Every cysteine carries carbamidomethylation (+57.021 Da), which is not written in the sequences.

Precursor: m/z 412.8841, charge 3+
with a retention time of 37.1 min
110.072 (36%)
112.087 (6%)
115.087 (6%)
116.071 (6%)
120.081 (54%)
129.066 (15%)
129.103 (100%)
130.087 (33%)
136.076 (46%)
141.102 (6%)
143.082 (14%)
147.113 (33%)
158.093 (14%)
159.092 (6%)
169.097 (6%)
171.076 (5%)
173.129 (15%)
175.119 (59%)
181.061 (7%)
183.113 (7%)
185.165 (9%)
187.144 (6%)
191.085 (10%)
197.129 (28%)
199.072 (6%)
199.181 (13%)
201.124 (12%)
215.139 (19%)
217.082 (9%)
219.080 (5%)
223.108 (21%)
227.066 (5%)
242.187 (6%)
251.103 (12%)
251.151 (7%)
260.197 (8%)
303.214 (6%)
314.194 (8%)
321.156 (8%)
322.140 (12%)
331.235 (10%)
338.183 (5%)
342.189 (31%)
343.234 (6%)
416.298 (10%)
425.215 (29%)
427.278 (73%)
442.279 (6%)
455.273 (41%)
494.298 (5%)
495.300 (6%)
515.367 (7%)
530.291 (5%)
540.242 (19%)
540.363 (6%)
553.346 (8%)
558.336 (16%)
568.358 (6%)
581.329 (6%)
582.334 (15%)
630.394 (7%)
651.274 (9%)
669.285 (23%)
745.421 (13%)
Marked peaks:
m/z 175.12: y1 +R
m/z 338.18: y2 +Y
m/z 425.22: y3 +S
m/z 540.24: y4 +D
m/z 669.29: y5 +E
m/z 342.19: b3 +RAN
m/z 455.27: b4 +I
m/z 568.36: b5 +L
m/z 158.09: y1-NH3
m/z 321.16: y2-NH3
m/z 651.27: y5-H2O
m/z 314.19: a3
m/z 427.28: a4
m/z 540.36: a5
m/z 112.09: Imm-R-NH3
m/z 136.08: Imm-Y
Peptide: RANILEDSYR (confidence 0.99)
PTMs: none
Molecular formula: C52H85N17O18
Monoisotopic mass: 1235.6258 Da
Explained intensity: 37%
Bonds covered: 7 of 9
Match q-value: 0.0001
Source protein: E3 ubiquitin-protein ligase NEDD4 (Nedd4, P46935)
Species: Mus musculus
Measured neutral mass: 1235.630 Da

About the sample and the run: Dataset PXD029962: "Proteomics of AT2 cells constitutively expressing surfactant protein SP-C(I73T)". Sample: Mus musculus. Conditions of this sample: strain: C57BL/6J; material: isolated lung alveolar type 2 cells; genotype: wild type (WT/CreERT). Proteolysis was carried out with trypsin. These are HCD spectra acquired on Q Exactive HF.